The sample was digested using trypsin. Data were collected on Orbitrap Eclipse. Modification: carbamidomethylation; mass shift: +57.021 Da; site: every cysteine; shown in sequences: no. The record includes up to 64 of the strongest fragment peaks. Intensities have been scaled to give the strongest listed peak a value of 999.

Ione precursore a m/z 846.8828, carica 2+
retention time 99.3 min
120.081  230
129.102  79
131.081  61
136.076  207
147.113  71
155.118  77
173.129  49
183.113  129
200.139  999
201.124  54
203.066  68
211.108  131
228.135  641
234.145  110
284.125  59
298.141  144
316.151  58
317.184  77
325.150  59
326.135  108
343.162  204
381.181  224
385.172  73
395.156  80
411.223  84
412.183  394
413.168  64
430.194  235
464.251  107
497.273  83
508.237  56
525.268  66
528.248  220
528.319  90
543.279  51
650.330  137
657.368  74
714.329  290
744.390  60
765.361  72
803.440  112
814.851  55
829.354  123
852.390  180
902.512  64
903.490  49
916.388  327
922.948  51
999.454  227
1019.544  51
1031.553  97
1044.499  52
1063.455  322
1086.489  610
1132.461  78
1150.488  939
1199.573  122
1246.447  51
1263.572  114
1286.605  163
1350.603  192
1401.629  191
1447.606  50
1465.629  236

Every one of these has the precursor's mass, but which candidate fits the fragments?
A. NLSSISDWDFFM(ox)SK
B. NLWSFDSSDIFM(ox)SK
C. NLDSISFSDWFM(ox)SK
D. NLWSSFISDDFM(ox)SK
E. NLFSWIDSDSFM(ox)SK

Answer: C
Counting the matched b and y ions gives 6 for A, 6 for B, 16 for C, 6 for D and 6 for E.

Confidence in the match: almost certain
Annotated peaks:
mz,ion
120.08,immonium F
129.10,y1-H2O
147.11,y1
173.13,int(SI-CO)
183.11,int(SI-H2O)
200.14,a2
201.12,int(SI)
203.07,int(DS)
211.11,b2-NH3
228.14,b2
234.15,y2
298.14,int(LDS-H2O)
316.15,int(LDS)
317.18,y3-CH4SO
325.15,b3-H2O
326.14,b3-NH3
343.16,b3
381.18,y3
412.18,b4-H2O
413.17,b4-NH3
430.19,b4
464.25,y4-CH4SO
525.27,b5-H2O
528.25,y4
543.28,b5
650.33,y5-CH4SO
714.33,y5
765.36,y6-CH4SO
829.35,y6
852.39,y7-CH4SO
916.39,y7
999.45,y8-CH4SO
1063.46,y8
1086.49,y9-CH4SO
1150.49,y9
1199.57,y10-CH4SO
1263.57,y10
1286.61,y11-CH4SO
1350.60,y11
1401.63,y12-CH4SO
1465.63,y12